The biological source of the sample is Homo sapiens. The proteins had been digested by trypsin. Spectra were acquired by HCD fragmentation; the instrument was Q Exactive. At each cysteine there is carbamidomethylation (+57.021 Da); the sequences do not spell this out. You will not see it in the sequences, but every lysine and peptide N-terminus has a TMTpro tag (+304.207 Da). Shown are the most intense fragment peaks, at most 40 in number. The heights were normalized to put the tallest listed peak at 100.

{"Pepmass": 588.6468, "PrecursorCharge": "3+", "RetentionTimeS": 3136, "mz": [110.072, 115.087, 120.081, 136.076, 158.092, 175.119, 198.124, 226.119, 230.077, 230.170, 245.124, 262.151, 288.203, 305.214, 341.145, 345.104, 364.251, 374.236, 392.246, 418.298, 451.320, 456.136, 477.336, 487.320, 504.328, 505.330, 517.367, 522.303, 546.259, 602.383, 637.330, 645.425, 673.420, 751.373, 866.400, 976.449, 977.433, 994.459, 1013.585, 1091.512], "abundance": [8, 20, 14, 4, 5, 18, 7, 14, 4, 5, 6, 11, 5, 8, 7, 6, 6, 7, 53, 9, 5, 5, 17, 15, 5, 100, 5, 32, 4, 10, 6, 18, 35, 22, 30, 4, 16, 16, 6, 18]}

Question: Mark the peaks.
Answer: imm. F (120.08); y1-17 (158.09); y1 (175.12); internal PQ-28 (198.12); internal PQ (226.12); internal DN (230.08); y2-17 (245.12); y2 (262.15); whole tag (305.21); internal PQD (341.15); internal DND (345.10); a1 (364.25); b1 (392.25); a2 (477.34); b2-18 (487.32); b2 (505.33); y4 (522.30); y9^2+ (546.26); b3 (602.38); y5 (637.33); a4 (645.43); b4 (673.42); y6 (751.37); y7 (866.40); y8-18 (976.45); y8-17 (977.43); y8 (994.46); y9 (1091.51)

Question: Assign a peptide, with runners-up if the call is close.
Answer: SLPAPQDNDFLSR
Certainty: 0.99
Other contenders: -

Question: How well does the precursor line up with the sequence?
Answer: +0.6 ppm, based on a calculated m/z of 588.6464.

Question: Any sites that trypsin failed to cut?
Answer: Count: 0.

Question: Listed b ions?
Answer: b1, b2, b3 and b4.

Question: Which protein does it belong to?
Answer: Receptor-interacting serine/threonine-protein kinase 2 (RIPK2, O43353), residues 363 to 375.